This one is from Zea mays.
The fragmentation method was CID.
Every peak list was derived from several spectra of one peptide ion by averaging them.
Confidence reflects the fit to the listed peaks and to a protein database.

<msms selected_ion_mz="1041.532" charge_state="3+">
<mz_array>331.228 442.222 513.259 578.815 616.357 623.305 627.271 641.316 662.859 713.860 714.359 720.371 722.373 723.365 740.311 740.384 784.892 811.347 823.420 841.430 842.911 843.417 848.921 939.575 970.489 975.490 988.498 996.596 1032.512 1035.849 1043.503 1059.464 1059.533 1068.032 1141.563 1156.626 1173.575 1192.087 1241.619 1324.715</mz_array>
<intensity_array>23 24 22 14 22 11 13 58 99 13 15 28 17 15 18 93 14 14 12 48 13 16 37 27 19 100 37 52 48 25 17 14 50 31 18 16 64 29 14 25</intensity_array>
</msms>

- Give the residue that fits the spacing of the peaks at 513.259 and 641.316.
  Difference 128.057, in line with glutamine (Q) (residue mass 128.059).

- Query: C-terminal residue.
  K, that is, lysine.

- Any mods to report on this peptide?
  Yes. Modification list: carbamidomethylation on C21.

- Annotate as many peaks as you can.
  975.490: y19++
662.859: y13++
740.384: b8
1173.575: b12
641.316: b7
996.596: y10
1059.533: b11
1032.512: y20++
841.430: b9
848.921: y16++
988.498: b10
1068.032: y21++
1192.087: y23++
720.371: y14++
939.575: y9
1324.715: y13
1035.849: prec-NH3+++
442.222: b5
331.228: y3
513.259: b6
616.357: y6
970.489: b10-H2O
1141.563: y22++
722.373: b8-H2O
1156.626: y11
723.365: b8-H2O isotope
578.815: y11++
784.892: y15++
1241.619: y24++
823.420: b9-H2O
623.305: b7-H2O

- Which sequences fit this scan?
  {"ASSPVAQVTFANPGVQEDPAC(cam)GPLLDAVAIK": "99%"}

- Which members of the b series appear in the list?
  b5, b6, b7, b8, b9, b10, b11 and b12.